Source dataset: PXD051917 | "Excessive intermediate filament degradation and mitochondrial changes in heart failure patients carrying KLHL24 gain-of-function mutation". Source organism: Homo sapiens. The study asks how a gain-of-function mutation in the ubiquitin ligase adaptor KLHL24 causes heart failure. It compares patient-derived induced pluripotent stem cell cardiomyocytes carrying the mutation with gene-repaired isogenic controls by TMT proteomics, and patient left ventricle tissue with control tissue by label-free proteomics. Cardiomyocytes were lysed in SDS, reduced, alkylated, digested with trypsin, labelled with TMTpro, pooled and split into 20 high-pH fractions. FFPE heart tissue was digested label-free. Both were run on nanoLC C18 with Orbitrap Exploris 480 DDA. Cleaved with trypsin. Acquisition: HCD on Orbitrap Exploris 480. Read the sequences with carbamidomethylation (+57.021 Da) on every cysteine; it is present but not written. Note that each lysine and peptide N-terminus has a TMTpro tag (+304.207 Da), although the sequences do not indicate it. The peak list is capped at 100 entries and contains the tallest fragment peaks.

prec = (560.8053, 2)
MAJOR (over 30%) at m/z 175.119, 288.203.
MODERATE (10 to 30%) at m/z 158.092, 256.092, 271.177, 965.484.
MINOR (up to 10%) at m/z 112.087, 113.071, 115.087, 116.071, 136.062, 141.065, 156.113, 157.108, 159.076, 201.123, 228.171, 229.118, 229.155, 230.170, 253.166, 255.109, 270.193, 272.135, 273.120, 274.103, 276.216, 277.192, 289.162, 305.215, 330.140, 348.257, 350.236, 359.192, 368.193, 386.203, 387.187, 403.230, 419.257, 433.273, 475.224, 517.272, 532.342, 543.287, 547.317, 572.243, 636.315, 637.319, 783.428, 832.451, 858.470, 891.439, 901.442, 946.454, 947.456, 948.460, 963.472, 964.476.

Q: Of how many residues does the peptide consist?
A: It has 8 residues.

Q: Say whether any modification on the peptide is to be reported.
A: No modification to report.

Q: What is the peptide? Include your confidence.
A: NLNGAGDR
P(correct): 0.95

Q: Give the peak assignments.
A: 175.119 = y1 | 475.224 = y5 | 419.257 = b1 | 532.342 = b2 | 157.108 = y1-H2O | 158.092 = y1-NH3 | 272.135 = y2-H2O | 273.120 = y2-NH3 | 330.140 = y3-NH3 | 572.243 = y6-NH3 | 112.087 = Imm-R-NH3 | 305.215 = cleaved tag

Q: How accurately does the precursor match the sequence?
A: Calculation gives m/z 560.8051, hence an error of +0.3 ppm.

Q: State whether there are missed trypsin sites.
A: None were missed.

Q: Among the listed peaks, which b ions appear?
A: b1 and b2.